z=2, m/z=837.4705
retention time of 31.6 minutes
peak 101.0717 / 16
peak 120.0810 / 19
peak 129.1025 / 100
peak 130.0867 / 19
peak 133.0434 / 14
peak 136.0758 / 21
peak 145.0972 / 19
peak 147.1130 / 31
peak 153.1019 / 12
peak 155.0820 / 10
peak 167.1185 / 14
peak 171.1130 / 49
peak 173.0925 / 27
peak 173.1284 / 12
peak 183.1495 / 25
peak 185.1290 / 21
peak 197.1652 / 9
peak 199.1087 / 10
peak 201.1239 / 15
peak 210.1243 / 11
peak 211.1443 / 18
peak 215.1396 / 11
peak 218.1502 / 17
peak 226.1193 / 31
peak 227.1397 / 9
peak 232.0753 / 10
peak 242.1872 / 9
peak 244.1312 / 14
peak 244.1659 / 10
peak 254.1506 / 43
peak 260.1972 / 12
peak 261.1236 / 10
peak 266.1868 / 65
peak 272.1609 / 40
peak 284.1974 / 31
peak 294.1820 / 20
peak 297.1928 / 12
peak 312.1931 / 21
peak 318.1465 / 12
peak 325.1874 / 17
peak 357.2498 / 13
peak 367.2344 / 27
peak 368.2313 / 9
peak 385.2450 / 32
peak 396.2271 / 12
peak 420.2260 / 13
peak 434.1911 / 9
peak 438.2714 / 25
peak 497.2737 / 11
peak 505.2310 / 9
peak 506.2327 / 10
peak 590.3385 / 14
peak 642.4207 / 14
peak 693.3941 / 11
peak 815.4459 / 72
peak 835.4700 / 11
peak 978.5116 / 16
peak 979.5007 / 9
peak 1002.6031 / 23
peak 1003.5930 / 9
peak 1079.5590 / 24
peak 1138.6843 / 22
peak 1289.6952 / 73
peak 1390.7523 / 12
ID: [Acetyl]-KLTPITYPQGLAMAK (99%)
Mods: acetylation on the N-terminus | Molecular formula: C77H128N18O21S | Monoisotopic mass: 1672.9222 Da | Intensity explained: 62% | Bond coverage: 10 of 14 | Protein's organism: Homo sapiens | Neutral mass: 1672.926 Da | Stretches of unproven order: P4-I5, P8-Q9, G10-L11, A12-M13
Assignments: 147.1130 -> y1, 218.1502 -> y2, 420.2260 -> y4, 590.3385 -> y6, 815.4459 -> y8, 978.5116 -> y9, 1079.5590 -> y10, 1289.6952 -> y12, 1390.7523 -> y13, 171.1130 -> b1, 284.1974 -> b2, 385.2450 -> b3, 129.1025 -> y1-18, 130.0867 -> y1-17, 201.1239 -> y2-17, 266.1868 -> b2-18, 367.2344 -> b3-18, 357.2498 -> a3, 183.1495 -> internal-PI-28, 185.1290 -> internal-LA, 199.1087 -> internal-TP, 211.1443 -> internal-PI, 215.1396 -> internal-LT, 226.1193 -> internal-PQ, 261.1236 -> internal-YP, 294.1820 -> internal-LTP-18, 312.1931 -> internal-LTP, 396.2271 -> internal-PQGL, 101.0717 -> immonium Q, 136.0758 -> immonium Y

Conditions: Species of origin: Homo sapiens. The sample: run type: fraction series; material: post-mortem brain tissue; clinical group: dementia; fraction: ERLIC fraction 04. Peptides were generated by digestion with trypsin. Fragmentation method: HCD.